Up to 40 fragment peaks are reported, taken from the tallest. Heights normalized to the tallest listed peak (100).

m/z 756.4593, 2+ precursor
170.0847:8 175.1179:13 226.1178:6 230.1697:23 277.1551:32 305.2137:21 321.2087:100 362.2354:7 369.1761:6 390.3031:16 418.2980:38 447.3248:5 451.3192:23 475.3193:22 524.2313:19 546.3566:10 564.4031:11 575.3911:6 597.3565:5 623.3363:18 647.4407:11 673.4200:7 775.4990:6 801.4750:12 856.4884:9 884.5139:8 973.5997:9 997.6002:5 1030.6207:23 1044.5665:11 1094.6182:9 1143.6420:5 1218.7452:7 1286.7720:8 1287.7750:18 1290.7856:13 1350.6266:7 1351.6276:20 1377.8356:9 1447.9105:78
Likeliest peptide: [+304.2071]-LGPTQM[+15.9949]LK[+304.2071]
Assignment confidence: very strong, 99%
Modified residues: a TMTpro tag on the N-terminus, oxidation on M6 and a TMTpro tag on K8
Molecular formula: C55[13C]14H120N12[15N]4O18S
Mass error: +0.1 ppm
Intensity explained: 36%
Species: Mus musculus
Precursor neutral mass: 1510.904 Da
Order taken from the database: P3-T4
Matched peaks: 305.2137 -> cleaved tag, 390.3031 -> a1, 418.2980 -> b1, 447.3248 -> a2, 451.3192 -> y1, 475.3193 -> b2, 564.4031 -> y2, 647.4407 -> y3-CH4SO, 673.4200 -> b4, 775.4990 -> y4-CH4SO, 801.4750 -> b5, 884.5139 -> b6-CH4SO, 973.5997 -> y6-CH4SO, 997.6002 -> b7-CH4SO, 1030.6207 -> y7-CH4SO, 1044.5665 -> b7-NH3, 1094.6182 -> y7

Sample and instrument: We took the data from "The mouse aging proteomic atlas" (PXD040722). Species of origin: Mus musculus. Sample conditions: strain: C57BL/6J; genotype: wild type; mixed in run: ages 6, 15, 24 and 30 months. Proteins were proteolysed with trypsin. The measurements were made on Orbitrap Fusion Lumos.